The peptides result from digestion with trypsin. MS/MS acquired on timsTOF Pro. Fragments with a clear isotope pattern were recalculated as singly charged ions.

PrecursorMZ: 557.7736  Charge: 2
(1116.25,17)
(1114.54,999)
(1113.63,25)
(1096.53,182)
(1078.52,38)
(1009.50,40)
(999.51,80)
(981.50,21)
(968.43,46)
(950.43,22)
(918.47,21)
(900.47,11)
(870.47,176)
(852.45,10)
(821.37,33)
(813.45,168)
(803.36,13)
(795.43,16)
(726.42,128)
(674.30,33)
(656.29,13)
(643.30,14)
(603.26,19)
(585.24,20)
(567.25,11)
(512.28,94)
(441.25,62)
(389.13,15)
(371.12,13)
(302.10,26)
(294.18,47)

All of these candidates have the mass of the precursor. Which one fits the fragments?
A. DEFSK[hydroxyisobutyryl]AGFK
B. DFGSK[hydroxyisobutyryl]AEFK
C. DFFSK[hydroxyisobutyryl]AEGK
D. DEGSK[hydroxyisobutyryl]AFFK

Select D (DEGSK[hydroxyisobutyryl]AFFK). b and y ions that find a matching peak: 5 for A, 6 for B, 3 for C and 13 for D.

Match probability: 0.90
Fragment ions:
294.18 → y2
302.10 → b3
371.12 → b4-18
389.13 → b4
441.25 → y3
512.28 → y4
585.24 → b5-18
603.26 → b5
656.29 → b6-18
674.30 → b6
726.42 → y5
803.36 → b7-18
813.45 → y6
821.37 → b7
852.45 → y7-18
870.47 → y7
950.43 → b8-18
968.43 → b8
981.50 → y8-18
999.51 → y8
1114.54 → prec